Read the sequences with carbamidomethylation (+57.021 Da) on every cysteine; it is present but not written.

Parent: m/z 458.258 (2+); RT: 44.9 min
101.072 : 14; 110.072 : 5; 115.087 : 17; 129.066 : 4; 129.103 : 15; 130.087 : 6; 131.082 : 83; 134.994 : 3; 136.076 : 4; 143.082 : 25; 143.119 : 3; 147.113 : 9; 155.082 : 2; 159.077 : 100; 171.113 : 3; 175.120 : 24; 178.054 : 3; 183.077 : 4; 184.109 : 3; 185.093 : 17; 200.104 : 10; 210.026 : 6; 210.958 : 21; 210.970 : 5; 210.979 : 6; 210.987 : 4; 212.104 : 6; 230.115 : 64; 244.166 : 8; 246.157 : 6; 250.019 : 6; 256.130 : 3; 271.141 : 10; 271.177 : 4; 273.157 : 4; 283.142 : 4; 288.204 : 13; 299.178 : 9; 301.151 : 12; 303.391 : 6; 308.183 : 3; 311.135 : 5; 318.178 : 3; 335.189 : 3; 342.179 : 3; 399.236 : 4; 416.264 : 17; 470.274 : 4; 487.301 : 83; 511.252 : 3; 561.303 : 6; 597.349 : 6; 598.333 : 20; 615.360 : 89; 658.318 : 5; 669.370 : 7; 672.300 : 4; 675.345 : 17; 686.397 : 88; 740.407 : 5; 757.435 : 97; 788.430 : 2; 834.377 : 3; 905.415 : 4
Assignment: SAAAQAQLR
Est. probability: 0.99
Next best: none found
Elemental formula: C37H66N14O13; Calculated monoisotopic mass: 914.4934 Da; Matched intensity: 79%; Bond coverage: 7 of 8; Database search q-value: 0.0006; Taxon: Drosophila melanogaster; Neutral mass: 914.501 Da; Peptide ends: one end was not made by the enzyme
Explained peaks: {"y1": 175.120, "y2": 288.204, "y3": 416.264, "y4": 487.301, "y5": 615.360, "y5++": 308.183, "y6": 686.397, "y7": 757.435, "b2": 159.077, "b3": 230.115, "b4": 301.151, "y2-NH3": 271.177, "y3-NH3": 399.236, "y4-NH3": 470.274, "y5-NH3": 598.333, "y6-NH3": 669.370, "y6-NH3++": 335.189, "y7-NH3": 740.407, "b3-H2O": 212.104, "b4-H2O": 283.142, "a2": 131.082, "a4": 273.157, "internal AA-CO": 115.087, "internal AA": 143.082, "internal AQ": 200.104, "internal AAQ": 271.141, "internal AAAQ": 342.179, "Q immonium": 101.072}

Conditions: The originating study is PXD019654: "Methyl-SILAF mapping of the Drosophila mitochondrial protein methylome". Source organism: Drosophila melanogaster. Protein cleavage by trypsin. Dissociation method: HCD.